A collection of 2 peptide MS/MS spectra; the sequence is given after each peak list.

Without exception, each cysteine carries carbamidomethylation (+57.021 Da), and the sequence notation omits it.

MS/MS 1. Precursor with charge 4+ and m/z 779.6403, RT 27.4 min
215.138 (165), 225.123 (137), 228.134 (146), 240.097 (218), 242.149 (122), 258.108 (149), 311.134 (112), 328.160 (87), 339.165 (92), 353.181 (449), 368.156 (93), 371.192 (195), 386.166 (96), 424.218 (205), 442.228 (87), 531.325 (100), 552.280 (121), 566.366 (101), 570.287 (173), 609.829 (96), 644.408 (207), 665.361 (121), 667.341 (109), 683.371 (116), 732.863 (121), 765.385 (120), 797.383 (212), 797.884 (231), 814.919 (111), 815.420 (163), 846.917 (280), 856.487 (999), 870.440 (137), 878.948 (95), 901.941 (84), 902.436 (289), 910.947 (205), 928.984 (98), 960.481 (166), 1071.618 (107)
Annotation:
ion	m/z
y5	531.325
y6	644.408
y8	856.487
y10	1071.618
y11(2+)	609.829
y12(2+)	667.341
y13(2+)	732.863
y14(2+)	797.383
y15(2+)	846.917
y16(2+)	910.947
y17(2+)	960.481
b3	371.192
b4	442.228
b5	570.287
b6	683.371
y14-CH4SO(2+)	765.385
y15-CH4SO(2+)	814.919
y16-CH4SO(2+)	878.948
y16-H2O(2+)	901.941
y16-NH3(2+)	902.436
b2-H2O	225.123
b3-H2O	353.181
b4-H2O	424.218
b5-H2O	552.280
b6-H2O	665.361
a2	215.138
internal QV	228.134
internal QE-H2O	240.097
internal LQ	242.149
internal QE	258.108
internal QAQ	328.160
internal QEQ-H2O	368.156
internal QEQ	386.166
y14(2+) iso1	797.884
y15-CH4SO(2+) iso1	815.420
Candidate: ELQAQLQEQQVQVEMDM(ox)SKPDLTAALR
Confidence in the match: 98%

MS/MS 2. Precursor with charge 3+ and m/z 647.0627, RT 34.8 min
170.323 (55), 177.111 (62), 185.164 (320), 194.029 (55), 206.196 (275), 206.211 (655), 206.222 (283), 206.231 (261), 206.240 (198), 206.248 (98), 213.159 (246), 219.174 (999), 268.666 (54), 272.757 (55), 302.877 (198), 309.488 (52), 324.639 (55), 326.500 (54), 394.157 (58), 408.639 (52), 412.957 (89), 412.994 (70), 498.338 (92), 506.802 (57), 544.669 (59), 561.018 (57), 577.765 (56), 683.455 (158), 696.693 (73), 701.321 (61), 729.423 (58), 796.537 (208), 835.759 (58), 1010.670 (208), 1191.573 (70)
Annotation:
ion	m/z
y4	498.338
y6	683.455
y7	796.537
y9	1010.670
y13(2+)	729.423
b2	213.159
a2	185.164
Candidate: VLLVGADNFTLLGKPLLR
Confidence in the match: 90%

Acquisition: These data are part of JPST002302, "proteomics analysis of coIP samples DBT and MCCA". The analysed material came from Mus musculus. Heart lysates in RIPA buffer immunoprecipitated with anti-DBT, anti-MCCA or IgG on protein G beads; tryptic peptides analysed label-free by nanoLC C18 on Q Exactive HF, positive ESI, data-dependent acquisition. The digestion used trypsin. Fragmentation type: HCD.